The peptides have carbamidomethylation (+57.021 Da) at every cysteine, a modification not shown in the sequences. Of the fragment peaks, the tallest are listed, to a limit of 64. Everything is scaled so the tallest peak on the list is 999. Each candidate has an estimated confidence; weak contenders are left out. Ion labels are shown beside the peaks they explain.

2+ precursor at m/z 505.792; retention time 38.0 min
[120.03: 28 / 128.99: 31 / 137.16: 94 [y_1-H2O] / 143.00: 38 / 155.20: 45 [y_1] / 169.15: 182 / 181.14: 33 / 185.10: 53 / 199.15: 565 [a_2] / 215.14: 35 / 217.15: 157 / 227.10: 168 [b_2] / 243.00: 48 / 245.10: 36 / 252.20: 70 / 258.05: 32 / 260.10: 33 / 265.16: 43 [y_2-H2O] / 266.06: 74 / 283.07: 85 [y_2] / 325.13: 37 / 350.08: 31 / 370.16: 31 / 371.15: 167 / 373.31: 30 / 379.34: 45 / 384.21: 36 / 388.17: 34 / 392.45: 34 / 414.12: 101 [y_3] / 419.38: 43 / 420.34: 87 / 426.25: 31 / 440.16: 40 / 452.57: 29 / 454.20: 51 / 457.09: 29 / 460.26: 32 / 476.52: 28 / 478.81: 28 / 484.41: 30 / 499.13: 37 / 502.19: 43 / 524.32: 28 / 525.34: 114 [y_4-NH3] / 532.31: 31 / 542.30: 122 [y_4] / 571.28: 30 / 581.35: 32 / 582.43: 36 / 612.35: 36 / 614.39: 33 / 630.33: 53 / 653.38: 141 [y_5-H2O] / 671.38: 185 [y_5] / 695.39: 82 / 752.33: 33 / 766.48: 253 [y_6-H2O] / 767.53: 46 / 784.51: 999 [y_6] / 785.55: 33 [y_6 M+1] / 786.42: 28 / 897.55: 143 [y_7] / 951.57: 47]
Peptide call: LILEQMQK[Label:13C(6)15N(2)]
How sure: secure, 99%
Monoisotopic mass: 1009.5722 Da
Share of listed intensity explained: 57%
Bond coverage: 7 of 7
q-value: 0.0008
Measured neutral mass: 1009.569 Da

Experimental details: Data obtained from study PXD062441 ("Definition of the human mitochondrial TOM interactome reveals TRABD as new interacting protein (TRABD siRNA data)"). Sample organism: Homo sapiens. Sample details: strain: HEK293 Flp-In T-REx; material: whole cell lysate; medium: SILAC DMEM high glucose with 10% dialyzed FBS; time: 72 h after siRNA transfection; silac mix: TRABD siRNA versus non-targeting siRNA. The protease here was trypsin. Setup: Orbitrap Ascend, HCD. Low-resolution MS/MS; allow 0.5 m/z on fragment masses.